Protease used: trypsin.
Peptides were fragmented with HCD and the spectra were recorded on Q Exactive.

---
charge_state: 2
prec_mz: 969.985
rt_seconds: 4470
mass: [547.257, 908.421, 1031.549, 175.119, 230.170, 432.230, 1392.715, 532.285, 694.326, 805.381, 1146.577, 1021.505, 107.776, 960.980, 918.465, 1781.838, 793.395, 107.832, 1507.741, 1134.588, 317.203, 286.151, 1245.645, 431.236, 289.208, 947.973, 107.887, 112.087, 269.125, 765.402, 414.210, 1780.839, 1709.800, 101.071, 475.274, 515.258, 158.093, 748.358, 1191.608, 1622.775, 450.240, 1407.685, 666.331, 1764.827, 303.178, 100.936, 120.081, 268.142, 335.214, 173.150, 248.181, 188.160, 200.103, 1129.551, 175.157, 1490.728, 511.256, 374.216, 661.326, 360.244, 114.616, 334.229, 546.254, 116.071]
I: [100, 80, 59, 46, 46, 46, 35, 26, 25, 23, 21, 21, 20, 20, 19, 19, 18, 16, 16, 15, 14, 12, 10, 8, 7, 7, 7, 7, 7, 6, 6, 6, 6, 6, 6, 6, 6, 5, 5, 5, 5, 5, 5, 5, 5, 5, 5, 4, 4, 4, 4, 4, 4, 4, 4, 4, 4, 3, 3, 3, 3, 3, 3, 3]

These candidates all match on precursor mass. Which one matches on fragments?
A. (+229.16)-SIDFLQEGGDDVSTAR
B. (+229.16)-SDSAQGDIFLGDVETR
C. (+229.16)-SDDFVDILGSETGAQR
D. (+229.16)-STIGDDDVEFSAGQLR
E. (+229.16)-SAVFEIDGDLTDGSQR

(+229.16)-SDDFVDILGSETGAQR (C).

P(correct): 99%
Fragment ions:
mz,ion
101.071,immonium Q
112.087,immonium R-NH3
120.081,immonium F
158.093,y1-NH3
175.119,y1
200.103,internal AQ
230.170,whole tag
286.151,y2-NH3
289.208,a1
303.178,y2
317.203,b1
374.216,y3
414.210,y4-NH3
431.236,y4
432.230,b2
515.258,y5-NH3
532.285,y5
547.257,b3
661.326,y6
666.331,a4
694.326,b4
748.358,y7
765.402,a5
793.395,b5
805.381,y8
908.421,b6
918.465,y9
960.980,p-H2O++
1021.505,b7
1031.549,y10
1129.551,y11-NH3
1134.588,b8
1146.577,y11
1191.608,b9
1245.645,y12
1392.715,y13
1407.685,b11
1490.728,b12-H2O
1507.741,y14
1622.775,y15